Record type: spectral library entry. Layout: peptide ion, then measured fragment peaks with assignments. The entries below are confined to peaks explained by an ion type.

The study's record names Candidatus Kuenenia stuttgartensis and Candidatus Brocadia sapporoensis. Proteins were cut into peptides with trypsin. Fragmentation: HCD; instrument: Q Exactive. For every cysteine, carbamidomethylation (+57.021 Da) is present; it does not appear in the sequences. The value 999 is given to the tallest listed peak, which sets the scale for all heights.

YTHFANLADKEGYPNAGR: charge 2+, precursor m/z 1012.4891
(158.093) 59 <y1-17>
(175.120) 208 <y1>
(186.088) 44 <AN internal>
(212.104) 49 <PN internal>
(232.141) 118 <y2>
(237.124) 70 <a2>
(239.115) 78 <TH internal>
(257.141) 259 <HF-28 internal>
(285.136) 460 <HF internal>
(303.178) 107 <y3>
(333.157) 55 <FAN internal>
(356.172) 109 <HFA internal>
(374.184) 57 <a3>
(384.166) 428 <b3-18>
(386.186) 100 <THF internal>
(402.179) 999 <b3>
(417.223) 55 <y4>
(470.219) 101 <HFAN internal>
(497.254) 67 <y5-17>
(514.275) 750 <y5>
(521.253) 310 <a4>
(531.239) 55 <b4-18>
(549.248) 393 <b4>
(592.290) 88 <a5>
(620.287) 189 <b5>
(677.340) 143 <y6>
(717.300) 68 <b6-17>
(734.356) 883 <y7>
(738.370) 57 <y14^2>
(803.400) 69 <y15-17^2>
(811.902) 112 <y15^2>
(847.408) 202 <b7>
(863.405) 339 <y8>
(871.426) 67 <y16-18^2>
(871.910) 69 <y16-17^2>
(872.419) 114 <y16-17^2+i>
(880.438) 254 <y16^2>
(918.452) 88 <b8>
(930.952) 74 <y17^2>
(991.499) 887 <y9>
(1106.530) 425 <y10>
(1177.567) 733 <y11>
(1272.620) 52 <b11-18>
(1290.649) 396 <y12>
(1387.673) 157 <y13-17>
(1404.690) 462 <y13>
(1458.709) 135 <y14-17>
(1475.728) 815 <y14>
(1605.789) 100 <y15-17>
(1622.809) 488 <y15>
Match confidence: 0.99

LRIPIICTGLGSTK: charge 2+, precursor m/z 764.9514
(129.103) 999 <y1-18>
(130.087) 342 <y1-17>
(133.045) 43 <immonium C(cam)>
(147.113) 436 <y1>
(228.137) 57 <GLG internal>
(230.151) 99 <y2-18>
(240.137) 88 <LGS-18 internal>
(248.162) 271 <y2>
(253.167) 282 <b2-17>
(258.147) 58 <LGS internal>
(270.193) 223 <b2>
(329.185) 43 <TGLG internal>
(335.194) 117 <y3>
(355.286) 54 <a3>
(374.207) 48 <y4-18>
(383.282) 96 <b3>
(392.216) 209 <y4>
(562.324) 100 <y6>
(565.425) 67 <a5>
(593.416) 128 <b5>
(663.374) 89 <y7>
(706.502) 199 <b6>
(755.949) 129 <parent-18^2>
(823.408) 73 <y8>
(866.536) 67 <b7>
(936.485) 92 <y9>
(939.587) 52 <a8>
(967.569) 52 <b8>
(1024.604) 244 <b9>
(1109.698) 144 <a10>
(1137.682) 84 <b10>
(1146.624) 125 <y11>
(1194.705) 137 <b11>
(1253.746) 110 <a12>
(1259.707) 53 <y12>
(1263.728) 43 <b12-18>
(1281.737) 70 <b12>
Match confidence: 0.99

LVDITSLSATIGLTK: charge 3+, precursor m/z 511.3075
(129.103) 844 <y1-18>
(130.087) 254 <y1-17>
(147.114) 410 <y1>
(185.166) 999 <a2>
(201.124) 944 <y4-17^2>
(213.161) 370 <b2>
(230.152) 121 <y2-18>
(248.161) 634 <y2>
(254.151) 75 <LSA-18 internal>
(272.162) 333 <LSA internal>
(312.157) 204 <DIT-18 internal>
(328.187) 484 <b3>
(330.168) 162 <DIT internal>
(343.199) 70 <ATIG internal>
(361.245) 96 <y3>
(385.248) 90 <TIGL internal>
(386.732) 72 <y8-18^2>
(413.278) 93 <a4>
(418.268) 899 <y4>
(441.270) 99 <b4>
(531.353) 377 <y5>
(611.339) 141 <b6-18>
(629.351) 81 <b6>
(632.402) 470 <y6>
(685.418) 84 <y7-18>
(703.434) 285 <y7>
(772.462) 179 <y8-18>
(790.471) 416 <y8>
(885.547) 69 <y9-18>
(903.547) 65 <y9>
Match confidence: 0.99

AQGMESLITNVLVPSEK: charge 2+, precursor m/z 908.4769
(129.102) 75 <y1-18>
(130.086) 41 <y1-17>
(147.112) 73 <y1>
(161.074) 33 <GM-28 internal>
(167.081) 25 <PS-18 internal>
(173.128) 23 <SL-28 internal>
(183.076) 92 <b2-17>
(185.092) 42 <PS internal>
(185.164) 19 <VL-28 internal>
(186.087) 23 <QG internal>
(187.144) 21 <IT-28 internal>
(189.069) 50 <GM internal>
(197.128) 18 <VP internal>
(200.102) 187 <b2>
(201.123) 30 <SL internal>
(213.159) 20 <VL internal>
(214.118) 22 <NV internal>
(215.139) 16 <IT internal>
(216.097) 24 <TN internal>
(240.097) 18 <b3-17>
(257.124) 310 <b3>
(258.144) 69 <y2-18>
(261.090) 51 <ME internal>
(276.155) 70 <y2>
(296.123) 66 <PSE-18 internal>
(300.100) 50 <GME-18 internal>
(314.134) 63 <PSE internal>
(315.165) 95 <TNV internal>
(317.127) 30 <QGM internal>
(318.111) 25 <GME internal>
(327.202) 58 <NVL internal>
(329.181) 18 <ITN internal>
(345.176) 37 <y3-18>
(363.186) 99 <y3>
(428.249) 97 <ITNV internal>
(442.229) 103 <y4-18>
(446.169) 21 <QGME internal>
(460.239) 999 <y4>
(517.207) 28 <b5>
(541.297) 22 <y5-18>
(559.307) 117 <y5>
(672.391) 46 <y6>
(699.312) 21 <b7-18>
(717.322) 20 <b7>
(830.405) 19 <b8>
(885.500) 36 <y8>
(986.549) 67 <y9>
(1099.632) 62 <y10>
(1299.751) 25 <y12>
Match confidence: 0.99